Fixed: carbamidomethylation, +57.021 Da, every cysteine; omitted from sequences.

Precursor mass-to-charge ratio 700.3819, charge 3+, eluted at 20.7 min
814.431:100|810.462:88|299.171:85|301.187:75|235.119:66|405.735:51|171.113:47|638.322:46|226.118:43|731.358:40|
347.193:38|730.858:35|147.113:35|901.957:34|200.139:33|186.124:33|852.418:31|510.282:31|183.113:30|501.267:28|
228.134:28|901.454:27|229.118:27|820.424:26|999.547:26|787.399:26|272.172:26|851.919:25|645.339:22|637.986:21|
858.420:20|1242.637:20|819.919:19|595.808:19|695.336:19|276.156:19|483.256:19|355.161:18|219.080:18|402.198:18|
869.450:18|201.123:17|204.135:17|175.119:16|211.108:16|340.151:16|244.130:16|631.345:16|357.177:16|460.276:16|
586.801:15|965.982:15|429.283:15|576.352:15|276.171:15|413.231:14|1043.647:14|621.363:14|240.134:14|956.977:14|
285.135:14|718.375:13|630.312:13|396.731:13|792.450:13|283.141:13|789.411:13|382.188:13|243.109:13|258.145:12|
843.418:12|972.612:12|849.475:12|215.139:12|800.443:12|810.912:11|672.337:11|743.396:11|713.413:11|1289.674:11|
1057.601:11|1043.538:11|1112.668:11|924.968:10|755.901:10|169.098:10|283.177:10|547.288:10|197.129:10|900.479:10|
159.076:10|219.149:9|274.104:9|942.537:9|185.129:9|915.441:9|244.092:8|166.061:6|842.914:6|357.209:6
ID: TGDKVELDGKFVPHFKPGK [confident]
Modifications: none; Chemical formula: C97H151N25O27; Calculated monoisotopic mass: 2098.1211 Da; Source protein: Integration host factor subunit beta (ihfB, B6EIY1); Order not shown by the fragments: none
Fragment annotation:
  147.113 y1+
  204.135 y2+
  301.187 y3+
  429.283 y4+
  576.352 y5+
  713.413 y6+
  357.209 y6++
  810.462 y7+
  405.735 y7++
  621.363 y11++
  849.475 y15++
  999.547 y18++
  159.076 b2+
  274.104 b3+
  402.198 b4+
  501.267 b5+
  630.312 b6+
  743.396 b7+
  858.420 b8+
  915.441 b9+
  1043.538 b10+
  595.808 b11++
  1289.674 b12+
  645.339 b12++
  186.124 y2-H2O+
  283.177 y3-H2O+
  483.256 b5-H2O+
  586.801 b11-H2O++
  382.188 internal PHF
  413.231 internal HFK
  510.282 internal PHFK
Probably co-isolated: AVQVEIAM[Oxidation]NEGKPQEIAEK [z=3] - b2+ 171.113, y2+ 276.156, b3+ 299.171, y3+ 347.193, y4+ 460.276, y7+ 814.431, y11+ 1242.637

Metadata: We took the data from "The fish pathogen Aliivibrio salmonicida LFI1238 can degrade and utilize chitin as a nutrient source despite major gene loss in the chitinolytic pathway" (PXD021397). Source species: Aliivibrio salmonicida LFI1238. Sample conditions: strain: LFI1238; medium: minimal medium with 1% beta-chitin as sole carbon source; time: mid-exponential phase. The protease here was trypsin. Measured on Q Exactive (HCD).